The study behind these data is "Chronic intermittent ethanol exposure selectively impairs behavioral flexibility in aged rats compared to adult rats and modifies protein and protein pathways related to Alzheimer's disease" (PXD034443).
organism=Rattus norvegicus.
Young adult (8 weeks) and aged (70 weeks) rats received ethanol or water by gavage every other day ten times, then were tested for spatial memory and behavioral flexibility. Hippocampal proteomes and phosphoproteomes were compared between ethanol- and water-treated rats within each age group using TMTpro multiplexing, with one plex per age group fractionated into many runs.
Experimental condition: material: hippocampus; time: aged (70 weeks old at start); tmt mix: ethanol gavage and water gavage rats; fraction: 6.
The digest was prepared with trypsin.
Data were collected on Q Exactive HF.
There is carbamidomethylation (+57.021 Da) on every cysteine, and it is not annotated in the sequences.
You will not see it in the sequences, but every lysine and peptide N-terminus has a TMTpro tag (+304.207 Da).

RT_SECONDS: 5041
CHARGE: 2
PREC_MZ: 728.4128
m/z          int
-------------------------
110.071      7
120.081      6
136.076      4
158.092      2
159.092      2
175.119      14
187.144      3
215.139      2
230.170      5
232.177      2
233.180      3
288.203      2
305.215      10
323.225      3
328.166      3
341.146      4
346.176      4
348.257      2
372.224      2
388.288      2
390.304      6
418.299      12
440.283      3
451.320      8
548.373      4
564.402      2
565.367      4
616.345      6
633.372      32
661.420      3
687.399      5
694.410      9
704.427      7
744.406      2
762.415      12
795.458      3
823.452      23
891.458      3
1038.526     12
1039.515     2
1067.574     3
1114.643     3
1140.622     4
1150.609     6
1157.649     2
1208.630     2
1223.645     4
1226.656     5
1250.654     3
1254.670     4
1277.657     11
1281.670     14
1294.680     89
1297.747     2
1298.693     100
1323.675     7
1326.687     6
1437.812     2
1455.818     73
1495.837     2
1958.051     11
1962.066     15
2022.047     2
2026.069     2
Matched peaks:
| m/z | ion |
|---|---|
| 175.119 | y1 +R |
| 288.203 | y2 +I |
| 633.372 | y5 +PFT |
| 762.415 | y6 +E |
| 891.458 | y7 +E |
| 1038.526 | y8 +F |
| 418.299 | b1 +I |
| 565.367 | b2 +F |
| 694.410 | b3 +E |
| 823.452 | b4 +E |
| 1067.574 | b6 +PF |
| 158.092 | y1-NH3 |
| 372.224 | y3-NH3 |
| 616.345 | y5-NH3 |
| 744.406 | y6-H2O |
| 1150.609 | b7-H2O |
| 390.304 | a1 |
| 795.458 | a4 |
| 1455.818 | prec |
| 328.166 | int. PFT-H2O |
| 346.176 | int. PFT |
| 120.081 | imm. F |
| 305.215 | intact tag |
Shortlist:
  IFEEPFTIR [confident, 99%]
Modifications: only the fixed ones
Chemical formula: C63[13C]7H107N13[15N]2O18
Monoisotopic mass: 1454.8094 Da
Precursor error: +1.1 ppm
Share of listed intensity explained: 40%
Cleavages seen: 7 of 8
Protein match: ATP-dependent 6-phosphofructokinase, muscle type (Pfkm, P47858)
Protein positions: 595-603
Observed mass: 1454.811 Da
Termini: one end was not made by the enzyme
Stretches of unproven order: P5-F6